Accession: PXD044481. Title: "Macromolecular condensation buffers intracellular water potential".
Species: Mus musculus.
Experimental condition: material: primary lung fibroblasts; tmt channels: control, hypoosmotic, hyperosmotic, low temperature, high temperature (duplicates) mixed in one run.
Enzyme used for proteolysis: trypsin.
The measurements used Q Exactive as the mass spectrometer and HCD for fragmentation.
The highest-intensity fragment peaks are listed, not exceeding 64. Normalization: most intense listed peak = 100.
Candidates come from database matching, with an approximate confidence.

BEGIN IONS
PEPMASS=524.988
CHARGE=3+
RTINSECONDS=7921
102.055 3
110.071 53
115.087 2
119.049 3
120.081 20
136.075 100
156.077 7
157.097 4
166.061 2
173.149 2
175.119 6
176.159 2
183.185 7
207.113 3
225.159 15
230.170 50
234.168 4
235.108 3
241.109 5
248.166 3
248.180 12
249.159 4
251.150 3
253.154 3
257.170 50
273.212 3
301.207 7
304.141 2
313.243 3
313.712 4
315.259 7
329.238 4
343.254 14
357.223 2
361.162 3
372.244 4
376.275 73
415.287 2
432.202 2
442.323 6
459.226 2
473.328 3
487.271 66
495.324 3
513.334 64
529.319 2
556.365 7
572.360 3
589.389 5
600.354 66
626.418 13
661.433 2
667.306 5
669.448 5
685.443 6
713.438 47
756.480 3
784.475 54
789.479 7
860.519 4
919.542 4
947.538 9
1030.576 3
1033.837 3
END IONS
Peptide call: (tmt)-AADLLAYIHK(tmt)
Match probability: 0.99
Modifications: a TMT 6/10/11-plex tag on the N-terminus and a TMT 6/10/11-plex tag on K10; Monoisotopic mass: 1571.9441 Da; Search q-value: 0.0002; Taxon: Mus musculus; Order taken from the database: none
Labelled peaks: imm H at 110.071 | imm Y at 136.075 | internal AY-CO at 207.113 | cleaved tag at 230.170 | internal AY at 235.108 | internal IH at 251.150 | y(2)^2 at 257.170 | a(1) at 273.212 | b(1) at 301.207 | y(3)^2 at 313.712 | b(2) at 372.244 | y(1) at 376.275 | b(3) at 487.271 | y(2)-H2O at 495.324 | y(2) at 513.334 | a(4) at 572.360 | b(4) at 600.354 | y(3) at 626.418 | a(5) at 685.443 | b(5) at 713.438 | a(6) at 756.480 | b(6) at 784.475 | y(4) at 789.479 | y(5) at 860.519 | a(7) at 919.542 | b(7) at 947.538